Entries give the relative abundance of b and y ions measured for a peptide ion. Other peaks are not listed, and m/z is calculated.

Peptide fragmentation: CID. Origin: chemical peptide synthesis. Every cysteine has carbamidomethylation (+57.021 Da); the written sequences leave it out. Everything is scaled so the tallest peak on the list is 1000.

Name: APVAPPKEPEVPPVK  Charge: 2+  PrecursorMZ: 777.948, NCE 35
(268.166,60) b3
(339.203,90) b4
(343.234,40) y3
(436.255,10) b5
(440.287,260) y4
(539.355,130) y5
(560.324,20) y10^2
(606.835,10) b12^2
(608.850,1000) y11^2
(644.369,200) y12^2
(655.361,10) b13^2
(661.403,10) b7
(693.903,20) y13^2
(704.895,190) b14^2
(742.430,100) y14^2
(765.451,110) y7
(790.446,30) b8
(894.493,50) y8
(1016.541,140) b10
(1022.588,10) y9
(1115.609,380) b11
(1119.641,110) y10
(1216.694,500) y11
(1287.731,50) y12
(1386.799,20) y13
(1408.783,20) b14

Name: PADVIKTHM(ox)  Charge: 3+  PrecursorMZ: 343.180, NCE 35
(166.053,533) y1
(169.097,167) b2
(266.631,133) y4^2
(284.124,467) b3
(303.112,33) y2
(312.689,67) b6^2
(323.173,67) y5^2
(372.707,500) y6^2
(383.193,533) b4
(404.160,300) y3
(430.221,333) y7^2
(431.743,1000) b8^2
(465.739,767) y8^2
(496.277,133) b5
(532.255,300) y4
(645.339,33) y5

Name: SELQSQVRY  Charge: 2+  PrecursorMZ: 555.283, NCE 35
(182.081,90) y1
(217.082,180) b2
(283.158,10) y4^2
(330.166,160) b3
(338.182,490) y2
(390.704,20) y6^2
(437.251,270) y3
(447.246,570) y7^2
(458.225,230) b4
(464.746,1000) b8^2
(511.767,20) y8^2
(545.257,330) b5
(565.309,110) y4
(652.341,530) y5
(673.315,150) b6
(772.384,270) b7
(780.400,280) y6
(893.484,220) y7
(928.485,200) b8

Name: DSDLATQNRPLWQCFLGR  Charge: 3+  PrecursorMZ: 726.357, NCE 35
(232.140,20) y2
(318.093,140) b3
(345.224,10) y3
(390.695,10) y6^2
(431.177,110) b4
(483.734,110) y7^2
(492.293,80) y4
(501.236,30) b9^2
(502.214,190) b5
(588.803,120) y9^2
(603.262,60) b6
(606.304,30) b11^2
(652.324,80) y5
(666.853,140) y10^2
(699.344,100) b12^2
(763.373,40) b13^2
(780.382,110) y6
(787.904,340) y12^2
(838.428,1000) y13^2
(843.389,30) b14^2
(845.364,30) b8
(873.946,1000) y14^2
(916.923,10) b15^2
(930.489,190) y15^2
(966.461,60) y7
(973.465,70) b16^2
(988.002,150) y16^2
(1001.465,50) b9
(1001.976,30) b17^2
(1176.598,100) y9
(1211.601,20) b11

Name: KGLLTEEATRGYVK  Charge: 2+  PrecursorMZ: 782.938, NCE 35
(246.181,20) y2
(299.208,40) b3
(409.245,10) y3
(412.292,100) b4
(466.266,90) y4
(513.340,40) b5
(550.309,40) b10^2
(577.296,20) y10^2
(578.820,30) b11^2
(622.367,60) y5
(633.838,50) y11^2
(642.382,90) b6
(660.351,220) b12^2
(690.380,100) y12^2
(709.886,1000) b13^2
(718.891,810) y13^2
(723.415,90) y6
(771.425,90) b7
(794.452,140) y7
(842.462,40) b8
(923.495,200) y8
(943.509,30) b9
(1052.537,210) y9
(1099.611,80) b10
(1153.585,290) y10
(1156.632,20) b11
(1266.669,90) y11
(1319.695,90) b12
(1379.753,10) y12
(1418.764,80) b13
(1436.774,60) y13

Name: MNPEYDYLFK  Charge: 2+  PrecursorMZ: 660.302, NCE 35
(246.091,240) b2
(472.186,10) b4
(537.761,890) y8^2
(570.329,30) y4
(594.782,50) y9^2
(685.356,30) y5
(750.276,10) b6
(848.419,60) y6
(977.461,10) y7
(1026.424,10) b8
(1074.514,1000) y8
(1173.492,10) b9
(1188.557,20) y9

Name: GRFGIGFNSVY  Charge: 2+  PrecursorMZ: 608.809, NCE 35
(182.081,70) y1
(214.130,20) b2
(281.150,90) y2
(361.198,10) b3
(368.182,20) y3
(418.220,20) b4
(425.222,20) b8^2
(468.738,90) b9^2
(482.225,50) y4
(518.272,1000) b10^2
(531.304,190) b5
(580.298,70) y10^2
(588.325,50) b6
(629.293,20) y5
(686.314,50) y6
(735.394,160) b7
(799.398,10) y7
(849.437,120) b8
(856.420,10) y8
(936.469,180) b9
(1003.488,40) y9
(1035.537,290) b10

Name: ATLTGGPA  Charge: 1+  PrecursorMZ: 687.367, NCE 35
(244.129,95) y3
(301.151,143) y4
(387.224,262) b4
(402.198,667) y5
(444.245,190) b5
(501.267,1000) b6
(515.282,476) y6
(598.320,95) b7
(616.330,24) y7

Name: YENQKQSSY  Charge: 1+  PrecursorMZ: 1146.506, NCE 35
(535.215,300) b4
(612.299,220) y5
(663.310,180) b5
(740.357,20) y6
(791.368,1000) b6
(854.400,360) y7
(878.400,410) b7
(965.432,530) b8
(983.443,90) y8

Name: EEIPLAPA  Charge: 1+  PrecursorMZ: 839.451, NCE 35
(468.282,160) y5
(581.366,20) y6
(582.313,20) b5
(653.350,1000) b6

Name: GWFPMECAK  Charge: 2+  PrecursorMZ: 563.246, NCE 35
(244.108,300) b2
(368.162,20) y6^2
(378.181,20) y3
(391.176,360) b3
(441.696,380) y7^2
(488.229,30) b4
(507.223,20) y4
(534.736,70) y8^2
(638.264,20) y5
(735.316,1000) y6
(748.312,20) b6
(882.385,350) y7
(979.380,20) b8

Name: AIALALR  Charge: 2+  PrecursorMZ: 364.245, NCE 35
(175.119,30) y1
(185.128,340) b2
(256.166,120) b3
(272.184,20) y5^2
(288.203,40) y2
(328.726,60) y6^2
(359.240,90) y3
(369.250,40) b4
(440.287,40) b5
(472.324,150) y4
(543.361,1000) y5
(553.371,10) b6

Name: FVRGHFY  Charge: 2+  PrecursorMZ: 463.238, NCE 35
(182.081,460) y1
(230.637,20) b4^2
(247.144,30) b2
(299.166,120) b5^2
(329.150,410) y2
(340.169,30) y5^2
(372.701,1000) b6^2
(389.703,80) y6^2
(403.245,60) b3
(523.230,20) y4
(597.326,820) b5
(679.331,60) y5
(744.394,360) b6
(778.399,20) y6